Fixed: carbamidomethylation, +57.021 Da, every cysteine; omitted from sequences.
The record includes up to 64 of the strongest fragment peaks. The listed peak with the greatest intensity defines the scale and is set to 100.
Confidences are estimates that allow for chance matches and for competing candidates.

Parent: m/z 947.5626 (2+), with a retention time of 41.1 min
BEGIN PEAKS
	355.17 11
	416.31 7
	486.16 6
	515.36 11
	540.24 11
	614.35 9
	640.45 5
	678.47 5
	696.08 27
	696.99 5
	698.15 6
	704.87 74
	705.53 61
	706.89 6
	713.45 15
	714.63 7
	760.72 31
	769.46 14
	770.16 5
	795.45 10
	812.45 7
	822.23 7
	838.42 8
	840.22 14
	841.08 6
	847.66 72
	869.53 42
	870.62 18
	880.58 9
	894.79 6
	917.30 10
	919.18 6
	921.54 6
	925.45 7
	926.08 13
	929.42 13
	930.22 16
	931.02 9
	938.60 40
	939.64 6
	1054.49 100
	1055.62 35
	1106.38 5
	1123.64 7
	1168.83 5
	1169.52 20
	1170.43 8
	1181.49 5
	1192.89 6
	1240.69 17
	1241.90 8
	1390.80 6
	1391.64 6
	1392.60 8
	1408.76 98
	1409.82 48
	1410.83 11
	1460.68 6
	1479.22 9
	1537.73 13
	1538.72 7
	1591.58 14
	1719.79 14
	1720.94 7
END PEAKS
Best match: TVGVEPAADGKGVVVVIKR [almost certain]
Mods: none
Elemental formula: C84H148N24O25
Monoisotopic mass: 1893.1047 Da
Backbone bonds with an ion: 14 of 18
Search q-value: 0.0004
Protein's organism: Homo sapiens
Precursor neutral mass: 1893.111 Da
Assignments:
y10: 1054.49
y14: 1408.76
y14²⁺: 704.87
y17²⁺: 847.66
y14+i: 1409.82
y8: 869.53
parent-H2O²⁺: 938.60
y10+i: 1055.62
y11: 1169.52
y8+i: 870.62
y12: 1240.69
y6: 713.45
y15²⁺: 769.46
b9: 840.22
b18: 1719.79
b17: 1591.58
y15: 1537.73
y4: 515.36
y7-NH3: 795.45
y5: 614.35
y17-H2O²⁺: 838.42
y11+i: 1170.43
b9-H2O: 822.23
y3: 416.31
b18+i: 1720.94
y15+i: 1538.72
y6+i: 714.63
y7: 812.45
b9+i: 841.08
b16-H2O: 1460.68
b5: 486.16
y14-NH3: 1391.64
y14-H2O: 1390.80
b13: 1181.49

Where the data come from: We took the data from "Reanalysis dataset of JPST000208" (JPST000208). Organism of origin: Homo sapiens. The proteins were cleaved with trypsin. Mass spectrometer used: LTQ Orbitrap Velos. Low-resolution MS/MS; allow 0.5 m/z on fragment masses.